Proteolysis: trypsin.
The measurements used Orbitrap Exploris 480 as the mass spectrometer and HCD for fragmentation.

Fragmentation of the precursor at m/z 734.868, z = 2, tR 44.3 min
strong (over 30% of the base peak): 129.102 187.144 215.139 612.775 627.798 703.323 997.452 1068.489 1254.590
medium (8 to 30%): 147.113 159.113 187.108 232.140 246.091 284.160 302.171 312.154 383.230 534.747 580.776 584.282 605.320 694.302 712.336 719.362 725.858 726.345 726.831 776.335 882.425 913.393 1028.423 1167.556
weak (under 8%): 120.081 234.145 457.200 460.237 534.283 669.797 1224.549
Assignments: 187.144 a(2) | 1254.590 y(11) | 1068.489 y(9) | 627.798 y(11)^2+ | 215.139 b(2) | 129.102 y(1)-H2O | 997.452 y(8) | 284.160 b(3)-H2O | 882.425 y(7) | 302.171 b(3) | 726.345 precursor-NH3^2+ | 719.362 y(6) | 383.230 b(4)-H2O | 159.113 internal SV-CO | 1167.556 y(10) | 534.747 y(9)^2+ | 147.113 y(1) | 187.108 internal SV | 605.320 y(5) | 584.282 y(10)^2+ | 725.858 precursor-H2O^2+ | 534.283 y(4)
Likeliest peptide: TISVADYNAAC[Carbamidomethyl]RK
Reliability: 0.99
Formula: C61H101N19O21S | Matched intensity: 67% | Backbone bonds with an ion: 9 of 12 | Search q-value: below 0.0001 | Protein match: Isoleucine--tRNA ligase (ileS, A0A6N2TT18) | Species: Bacteroides intestinalis | Precursor neutral mass: 1467.721 Da